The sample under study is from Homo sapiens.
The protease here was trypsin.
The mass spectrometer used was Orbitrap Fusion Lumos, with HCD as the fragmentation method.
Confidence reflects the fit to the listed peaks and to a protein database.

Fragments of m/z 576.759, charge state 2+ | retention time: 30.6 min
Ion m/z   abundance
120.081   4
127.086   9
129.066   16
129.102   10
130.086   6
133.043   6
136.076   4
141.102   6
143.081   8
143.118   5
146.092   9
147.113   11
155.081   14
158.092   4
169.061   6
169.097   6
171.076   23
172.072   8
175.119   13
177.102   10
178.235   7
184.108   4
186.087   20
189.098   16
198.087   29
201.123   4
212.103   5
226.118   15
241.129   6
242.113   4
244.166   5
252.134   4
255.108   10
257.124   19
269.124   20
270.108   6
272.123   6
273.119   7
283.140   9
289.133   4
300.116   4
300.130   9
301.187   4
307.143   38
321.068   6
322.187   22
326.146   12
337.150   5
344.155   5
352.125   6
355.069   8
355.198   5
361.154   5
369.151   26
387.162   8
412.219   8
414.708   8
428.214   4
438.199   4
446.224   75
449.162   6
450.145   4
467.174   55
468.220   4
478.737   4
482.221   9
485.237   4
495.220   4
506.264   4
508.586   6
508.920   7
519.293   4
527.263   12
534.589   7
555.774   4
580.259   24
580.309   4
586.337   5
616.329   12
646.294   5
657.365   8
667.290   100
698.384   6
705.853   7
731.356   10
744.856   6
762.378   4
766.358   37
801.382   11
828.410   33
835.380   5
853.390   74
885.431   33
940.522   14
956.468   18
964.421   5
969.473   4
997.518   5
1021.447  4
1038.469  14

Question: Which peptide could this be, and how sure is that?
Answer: (+43.01)-AGQSVSLC(+57.02)C(+57.02)K [0.90]

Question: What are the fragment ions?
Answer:
129.102: y1-H2O
130.086: y1-NH3
133.043: Imm-C(cam)
147.113: y1
172.072: b2
255.108: int GQS-H2O
273.119: int GQS
289.133: y2-H2O
300.130: b3
307.143: y2
361.154: int SLC(+57.02)
369.151: b4-H2O
387.162: b4
449.162: y3-H2O
450.145: y3-NH3
467.174: y3
468.220: b5-H2O
482.221: y8-H2O++
580.259: y4
667.290: y5
766.358: y6
835.380: y7-H2O
853.390: y7
964.421: y8-NH3
1021.447: y9-NH3
1038.469: y9

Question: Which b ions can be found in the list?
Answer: b2, b3 and b4.

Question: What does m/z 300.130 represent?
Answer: The peak at m/z 300.130 comes from b3, that is, the first 3 residues (AGQ), charge 1+.

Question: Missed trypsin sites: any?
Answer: Missed cleavages: none.